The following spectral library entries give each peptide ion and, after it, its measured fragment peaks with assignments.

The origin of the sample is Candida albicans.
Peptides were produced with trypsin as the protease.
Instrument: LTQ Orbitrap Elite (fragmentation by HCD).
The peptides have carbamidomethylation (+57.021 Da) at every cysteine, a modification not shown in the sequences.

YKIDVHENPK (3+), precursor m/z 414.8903
{101.072, 0.040}
{110.072, 0.346} immonium H
{119.050, 0.091}
{129.103, 1.000} y1-H2O
{130.087, 0.073} y1-NH3
{136.077, 0.975} immonium Y
{147.114, 0.120} y1
{175.120, 0.070}
{201.124, 0.039} internal-ID-CO
{226.156, 0.053} y2-H2O
{229.119, 0.051} internal-ID
{232.142, 0.130}
{235.145, 0.106}
{237.136, 0.050} internal-VH
{244.167, 0.176} y2
{247.145, 0.044}
{267.110, 0.068} internal-HE
{292.167, 0.046} b2
{307.145, 0.082}
{312.660, 0.179} y5++
{347.169, 0.096}
{358.211, 0.064} y3
{362.195, 0.106} y6++
{363.144, 0.054} internal-HEN-H2O
{381.154, 0.062} internal-HEN
{382.135, 0.044}
{398.147, 0.044}
{419.707, 0.042} y7++
{458.202, 0.086}
{470.209, 0.048}
{476.251, 0.068} y8++
{481.205, 0.041} internal-DVHE
{487.254, 0.095} y4
{569.280, 0.050}
{595.246, 0.057}
{624.314, 0.102} y5
{635.403, 0.039}
{660.226, 0.078}
{723.382, 0.054} y6
{838.410, 0.085} y7
Chance of being right: 0.99

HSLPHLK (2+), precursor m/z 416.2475
{101.072, 0.035}
{110.072, 1.000} immonium H
{129.103, 0.221} y1-H2O
{130.087, 0.125} y1-NH3
{145.098, 0.058}
{147.114, 0.178} y1
{152.083, 0.035}
{155.083, 0.025}
{159.114, 0.032}
{166.062, 0.031}
{173.094, 0.049}
{173.129, 0.030}
{175.120, 0.109}
{180.078, 0.025}
{197.104, 0.040} a2
{207.126, 0.064} internal-PH-CO
{225.100, 0.165} b2
{235.120, 0.129} internal-PH
{251.151, 0.026} internal-HL
{260.198, 0.086} y2
{272.655, 0.074}
{286.652, 0.127} b5++
{288.205, 0.031}
{290.163, 0.040}
{320.172, 0.027} b3-H2O
{338.184, 0.067} b3
{348.204, 0.030} internal-LPH
{385.247, 0.056}
{397.257, 0.034} y3
{407.241, 0.034} p-H2O++
{435.237, 0.063} b4
{494.312, 0.080} y4
{514.301, 0.025}
{544.306, 0.026} a5
{554.288, 0.031} b5-H2O
{566.306, 0.038}
{572.298, 0.068} b5
{656.377, 0.029}
{657.384, 0.035}
{694.432, 0.042} y6
Chance of being right: 0.99

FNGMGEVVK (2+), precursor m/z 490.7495
{101.072, 0.040}
{102.056, 0.054} immonium E
{110.072, 0.046}
{120.082, 1.000} immonium F
{129.103, 0.176} y1-H2O
{130.087, 0.115} y1-NH3
{136.076, 0.199}
{147.114, 0.212} y1
{148.076, 0.045}
{173.129, 0.079}
{175.120, 0.074}
{187.072, 0.042} internal-GE
{187.145, 0.054}
{201.124, 0.036}
{215.140, 0.089}
{217.099, 0.118}
{219.150, 0.067}
{221.130, 0.095}
{244.167, 0.095}
{245.094, 0.068} b2-NH3
{246.183, 0.089} y2
{249.124, 0.039}
{262.119, 0.046} b2
{274.121, 0.034}
{277.120, 0.067}
{279.136, 0.037}
{286.141, 0.071} internal-GEV
{291.168, 0.042}
{345.252, 0.038} y3
{357.158, 0.093}
{390.236, 0.039}
{454.306, 0.047}
{509.310, 0.033}
{531.317, 0.101} y5
{603.302, 0.033}
{719.380, 0.127} y7
{732.347, 0.082}
{816.396, 0.041} y8-NH3
{833.423, 0.056} y8
{879.414, 0.038}
Chance of being right: 0.99